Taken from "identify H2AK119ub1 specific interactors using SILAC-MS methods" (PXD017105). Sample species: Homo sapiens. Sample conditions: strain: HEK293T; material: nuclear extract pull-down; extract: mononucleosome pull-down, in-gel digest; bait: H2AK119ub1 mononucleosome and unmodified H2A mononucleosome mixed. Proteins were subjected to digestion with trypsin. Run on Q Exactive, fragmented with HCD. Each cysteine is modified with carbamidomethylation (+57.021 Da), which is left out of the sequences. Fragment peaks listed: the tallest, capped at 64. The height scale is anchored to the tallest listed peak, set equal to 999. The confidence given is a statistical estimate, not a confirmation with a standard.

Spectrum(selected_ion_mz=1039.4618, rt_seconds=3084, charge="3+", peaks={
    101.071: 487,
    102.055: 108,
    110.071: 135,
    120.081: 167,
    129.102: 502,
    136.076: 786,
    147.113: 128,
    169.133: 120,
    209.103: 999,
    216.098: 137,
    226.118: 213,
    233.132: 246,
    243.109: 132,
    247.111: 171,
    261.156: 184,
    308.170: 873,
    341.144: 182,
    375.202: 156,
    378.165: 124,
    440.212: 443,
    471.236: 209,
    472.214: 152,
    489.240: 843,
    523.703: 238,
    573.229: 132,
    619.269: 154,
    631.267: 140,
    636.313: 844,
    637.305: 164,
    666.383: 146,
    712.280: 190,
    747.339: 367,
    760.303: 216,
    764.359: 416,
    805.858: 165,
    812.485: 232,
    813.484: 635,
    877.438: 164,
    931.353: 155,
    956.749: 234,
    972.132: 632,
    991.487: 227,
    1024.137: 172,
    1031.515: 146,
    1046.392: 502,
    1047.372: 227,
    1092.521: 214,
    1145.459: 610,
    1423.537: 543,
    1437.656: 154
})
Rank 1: AHVYCEGNDVYDVM(+15.99)LNQTNLQFNNNK
Probability: 99%
PTMs: oxidation on M14; Chemical formula: C132H198N38O46S2; Error: -4.1 ppm; Explained intensity: 70%; Backbone bonds with an ion: 16 of 25; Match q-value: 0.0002; Observed mass: 3115.364 Da
Ion assignments: Q immonium (101.071) | E immonium (102.055) | H immonium (110.071) | F immonium (120.081) | y1-18 (129.102) | Y immonium (136.076) | y1 (147.113) | b2 (209.103) | TN internal (216.098) | NQ internal (243.109) | VM(+15.99) internal (247.111) | y2 (261.156) | b3 (308.170) | y3 (375.202) | DVY internal (378.165) | b4 (471.236) | y4-17 (472.214) | y4 (489.240) | b9^2+ (523.703) | b10^2+ (573.229) | b5 (631.267) | y5 (636.313) | b12^2+ (712.280) | y6-17 (747.339) | b6 (760.303) | y6 (764.359) | y7 (877.438) | y8 (991.487) | b9 (1046.392) | b10 (1145.459) | b12 (1423.537)